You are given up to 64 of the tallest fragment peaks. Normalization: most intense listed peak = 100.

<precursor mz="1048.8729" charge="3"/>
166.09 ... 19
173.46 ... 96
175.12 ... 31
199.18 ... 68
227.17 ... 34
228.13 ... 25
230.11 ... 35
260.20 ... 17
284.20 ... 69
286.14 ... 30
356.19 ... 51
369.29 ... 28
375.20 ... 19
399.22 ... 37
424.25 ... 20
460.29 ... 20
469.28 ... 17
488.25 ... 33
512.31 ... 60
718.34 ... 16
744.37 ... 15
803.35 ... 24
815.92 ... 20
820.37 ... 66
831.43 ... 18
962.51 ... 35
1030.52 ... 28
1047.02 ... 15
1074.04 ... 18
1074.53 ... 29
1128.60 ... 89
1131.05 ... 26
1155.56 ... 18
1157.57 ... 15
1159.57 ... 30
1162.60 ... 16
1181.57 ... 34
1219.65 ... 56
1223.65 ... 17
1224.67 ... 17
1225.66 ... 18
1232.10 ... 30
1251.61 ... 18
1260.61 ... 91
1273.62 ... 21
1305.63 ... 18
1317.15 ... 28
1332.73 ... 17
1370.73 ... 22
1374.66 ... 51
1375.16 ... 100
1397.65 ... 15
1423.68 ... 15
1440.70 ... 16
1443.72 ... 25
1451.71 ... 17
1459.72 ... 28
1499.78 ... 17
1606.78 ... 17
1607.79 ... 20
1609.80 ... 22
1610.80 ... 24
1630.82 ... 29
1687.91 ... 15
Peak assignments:
175.12 → y1
718.34 → y7
831.43 → y8
1128.60 → y11
1370.73 → y14
1499.78 → y15
1630.82 → y16
815.92 → y16 2+
1030.52 → y20 2+
1074.04 → y21 2+
1131.05 → y22 2+
1181.57 → y23 2+
1232.10 → y24 2+
1260.61 → y25 2+
1317.15 → y26 2+
1374.66 → y27 2+
1459.72 → y29 2+
227.17 → b2
284.20 → b3
512.31 → b5
1251.61 → y25-H2O 2+
199.18 → a2
286.14 → int. GID
399.22 → int. IGID
1074.53 → y21 2+ M+1
1375.16 → y27 2+ M+1
What it could be: {"IIGIDLGTTNSC(cam)VAVMEGGKPTVIANTEGAR": "99%"}
Mods: carbamidomethylation on C12 | Formula: C132H226N38O46S2 | Mass error: +0.4 ppm | Bonds covered: 17 of 30 | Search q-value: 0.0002 | Observed mass: 3143.597 Da | Order taken from the database: C12-V15, G18-K20, P21-V23, A25-A30

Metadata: Digestion of the proteins employed trypsin. Fragmentation by HCD; spectra measured on Orbitrap Fusion.